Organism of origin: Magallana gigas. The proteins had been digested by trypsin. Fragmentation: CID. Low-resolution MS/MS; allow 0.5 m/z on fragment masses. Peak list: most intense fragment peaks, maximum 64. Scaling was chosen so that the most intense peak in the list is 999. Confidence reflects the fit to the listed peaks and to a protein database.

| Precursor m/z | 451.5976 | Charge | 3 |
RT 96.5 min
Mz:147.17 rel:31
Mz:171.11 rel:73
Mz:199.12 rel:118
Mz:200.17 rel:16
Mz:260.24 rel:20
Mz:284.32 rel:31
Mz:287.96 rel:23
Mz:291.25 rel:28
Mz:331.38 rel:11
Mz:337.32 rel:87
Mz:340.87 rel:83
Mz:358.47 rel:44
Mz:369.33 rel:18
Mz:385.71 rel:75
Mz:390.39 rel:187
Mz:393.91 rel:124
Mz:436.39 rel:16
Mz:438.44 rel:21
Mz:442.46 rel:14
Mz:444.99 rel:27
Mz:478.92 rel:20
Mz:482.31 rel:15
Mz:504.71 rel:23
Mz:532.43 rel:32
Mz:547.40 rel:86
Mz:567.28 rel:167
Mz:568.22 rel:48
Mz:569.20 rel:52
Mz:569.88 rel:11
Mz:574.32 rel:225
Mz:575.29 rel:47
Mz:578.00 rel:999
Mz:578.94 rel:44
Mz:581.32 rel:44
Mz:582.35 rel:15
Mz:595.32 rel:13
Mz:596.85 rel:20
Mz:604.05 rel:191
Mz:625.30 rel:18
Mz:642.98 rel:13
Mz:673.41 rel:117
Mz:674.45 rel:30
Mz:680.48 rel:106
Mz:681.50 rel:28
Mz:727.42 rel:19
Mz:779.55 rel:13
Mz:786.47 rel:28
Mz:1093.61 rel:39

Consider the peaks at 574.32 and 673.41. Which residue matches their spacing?
With a residue mass of 99.07, valine (V) matches the gap of 99.09.

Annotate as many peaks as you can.
y1 +K	147.17
y2 +I	260.24
y5 +NEA	574.32
y6 +V	673.41
y6(2+)	337.32
y7 +L	786.47
y7(2+)	393.91
y11(2+)	578.00
b2 +VV	199.12
b6	567.28
b6(2+)	284.32
b7 +L	680.48
b7(2+)	340.87
b8 +V	779.55
b8(2+)	390.39
b11 +NEA	1093.61
b11(2+)	547.40
b12(2+) +I	604.05
a2	171.11
b6+i	568.22
y5+i	575.29
y6+i	674.45
b7+i	681.50

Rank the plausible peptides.
VVPAAELVNEAIK (99%)